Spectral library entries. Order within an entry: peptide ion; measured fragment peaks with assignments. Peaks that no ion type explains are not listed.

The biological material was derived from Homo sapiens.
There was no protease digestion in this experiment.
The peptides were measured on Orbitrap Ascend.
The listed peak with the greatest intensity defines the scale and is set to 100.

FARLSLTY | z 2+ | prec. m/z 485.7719
120.081	19	F immonium
136.076	42	Y immonium
182.081	63	y1
191.118	3	a2
219.113	3	b2
265.119	6	y2-H2O
283.129	31	y2
375.214	8	b3
386.229	5	b7-H2O^2+
465.234	2	y4-H2O
488.299	4	b4
547.335	3	a5
557.317	4	b5-H2O
575.330	24	b5
660.420	59	a6
670.403	3	b6-H2O
688.414	95	b6
752.432	7	y6
761.468	38	a7
771.453	41	b7-H2O
789.462	100	b7
805.459	4	y7-H2O
823.470	5	y7
Conf.: very high, 99%

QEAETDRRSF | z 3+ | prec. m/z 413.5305
120.081	13	F immonium
230.115	3	a2
240.098	5	b2-H2O
241.082	4	b2-NH3
340.677	4	y5^2+
446.718	7	y7-H2O^2+
546.758	8	y9-H2O^2+
555.764	8	y9^2+
565.321	33	y4
656.254	5	b6-H2O
764.369	6	y6-NH3
781.398	26	y6
910.442	19	y7
981.476	100	y8
1073.497	78	b9
Conf.: very high, 99%

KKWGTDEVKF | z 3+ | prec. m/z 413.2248
120.081	82	F immonium
129.102	100	b2^2+
159.092	10	W immonium
166.086	29	y1
240.171	8	b2-NH3
294.181	19	y2
393.249	8	y3
522.292	8	y4
828.392	6	b7-NH3
944.491	11	b8
Conf.: very high, 99%